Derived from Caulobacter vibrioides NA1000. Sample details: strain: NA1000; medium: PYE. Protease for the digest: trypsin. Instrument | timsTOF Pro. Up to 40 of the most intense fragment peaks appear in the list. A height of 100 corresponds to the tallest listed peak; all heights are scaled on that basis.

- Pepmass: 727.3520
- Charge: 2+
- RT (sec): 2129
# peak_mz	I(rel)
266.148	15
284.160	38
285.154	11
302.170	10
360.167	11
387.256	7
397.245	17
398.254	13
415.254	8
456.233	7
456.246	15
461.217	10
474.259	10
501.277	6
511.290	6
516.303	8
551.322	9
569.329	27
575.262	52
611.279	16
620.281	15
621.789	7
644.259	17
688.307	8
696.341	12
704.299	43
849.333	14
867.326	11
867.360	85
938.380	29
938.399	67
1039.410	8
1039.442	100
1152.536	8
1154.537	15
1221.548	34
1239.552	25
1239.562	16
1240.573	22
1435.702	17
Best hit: LTSITAYENTHGF
Chance of being right: 0.99
Elemental formula: C65H96N16O22
Theoretical neutral mass: 1452.6885 Da
Species: Caulobacter vibrioides
Precursor neutral mass: 1452.689 Da
Peptide ends: one end was not made by the enzyme
Order not fixed by the main ion series: L1-T2, H11-F13
Assignments: 1039.442 [y9] | 867.360 [y7] | 938.399 [y8] | 575.262 [y5] | 704.299 [y6] | 284.160 [b3-H2O] | 1221.548 [y11-H2O] | 569.329 [b6-H2O] | 1240.573 [y11 isotope] | 397.245 [b4-H2O] | 611.279 [y11-H2O^2+] | 1239.562 [y11] | 620.281 [y11^2+] | 360.167 [y3] | 302.170 [b3] | 461.217 [y4] | 1152.536 [y10] | 516.303 [b5] | 415.254 [b4] | 387.256 [a4]